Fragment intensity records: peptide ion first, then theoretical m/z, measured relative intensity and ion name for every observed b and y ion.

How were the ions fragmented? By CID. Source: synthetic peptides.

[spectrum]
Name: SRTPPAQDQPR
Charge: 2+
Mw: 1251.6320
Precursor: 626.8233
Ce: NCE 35
m/z	I	annotation
244.140	81	b2
272.172	54	y2
305.669	27	b6++
345.188	54	b3
400.230	540	y3
406.206	27	y7++
442.241	40	b4
454.733	149	y8++
491.241	13	b9++
505.257	13	y9++
515.257	13	y4
539.294	95	b5
583.307	122	y10++
610.331	189	b6
714.353	27	y6
738.389	40	b7
811.406	67	y7
853.416	999	b8
908.458	175	y8
981.475	108	b9
1009.506	122	y9
1078.528	40	b10

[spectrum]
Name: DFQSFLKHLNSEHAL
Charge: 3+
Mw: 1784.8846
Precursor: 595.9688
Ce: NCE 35
m/z	I	annotation
203.139	67	y2
235.124	449	y4++
263.103	146	b2
340.198	56	y3
391.161	79	b3
392.203	45	y7++
433.724	67	b7++
460.733	180	y8++
469.241	45	y4
478.193	67	b4
502.253	34	b8++
524.780	146	y9++
556.273	157	y5
558.795	550	b9++
581.322	382	y10++
615.817	56	b10++
625.262	45	b5
654.857	180	y11++
659.333	45	b11++
670.315	269	y6
698.373	954	y12++
723.854	213	b12++
738.346	67	b6
762.402	393	y13++
783.400	303	y7
792.384	999	b13++
827.902	269	b14++
835.936	45	y14++
866.441	22	b7
920.458	123	y8
1048.553	34	y9

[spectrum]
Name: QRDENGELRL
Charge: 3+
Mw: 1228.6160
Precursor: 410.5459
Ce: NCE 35
m/z	I	annotation
132.102	23	y1
201.147	45	y3++
265.122	45	b4++
265.668	45	y4++
285.167	45	b2
288.203	182	y2
294.179	68	y5++
322.143	204	b5++
351.201	114	y6++
401.287	999	y3
471.717	23	b8++
529.237	68	b4
530.330	182	y4
549.768	91	b9++
551.286	23	y9++
587.351	204	y5
643.279	45	b5

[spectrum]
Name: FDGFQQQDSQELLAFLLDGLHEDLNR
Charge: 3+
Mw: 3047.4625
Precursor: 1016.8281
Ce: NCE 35
m/z	I	annotation
320.124	40	b3
392.191	30	y6++
402.246	90	y3
448.733	30	y7++
467.193	30	b4
477.244	100	y8++
517.273	60	y4
534.757	20	y9++
591.299	70	y10++
595.251	110	b5
646.315	160	y5
647.841	120	y11++
721.375	140	y12++
723.310	120	b6
756.894	120	y13++
783.374	220	y6
813.436	190	y14++
851.368	110	b7
869.978	150	y15++
896.458	70	y7
934.499	180	y16++
953.480	330	y8
966.395	110	b8
998.529	200	y17++
1042.045	190	y18++
1053.427	40	b9
1068.507	210	y9
1099.558	999	y19++
1163.587	899	y20++
1181.486	180	b10
1202.084	20	b21++
1227.617	779	y21++
1266.606	40	b22++
1291.646	360	y22++
1294.675	120	y11
1310.528	70	b11
1324.119	30	b23++
1365.180	20	y23++
1380.661	20	b24++
1393.691	50	y24++
1423.612	40	b12
1437.683	60	b25++
1441.743	70	y12
1512.781	80	y13
1536.697	40	b13
1607.734	40	b14
1625.865	30	y14
1738.949	20	y15
1754.802	10	b15

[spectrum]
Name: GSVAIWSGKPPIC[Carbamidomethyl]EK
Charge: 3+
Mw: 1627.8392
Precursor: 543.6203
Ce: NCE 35
m/z	I	annotation
244.129	50	b3
315.166	100	b4
372.191	430	y6++
428.250	240	b5
436.186	30	y3
443.743	190	b9++
464.750	100	y8++
492.269	40	b10++
508.266	180	y9++
597.338	20	b12++
601.305	350	y10++
614.330	90	b6
646.323	60	y5
657.847	320	y11++
693.366	999	y12++
701.362	60	b7
741.874	20	b14++
743.376	859	y6
758.383	20	b8
786.416	10	y14++
886.478	150	b9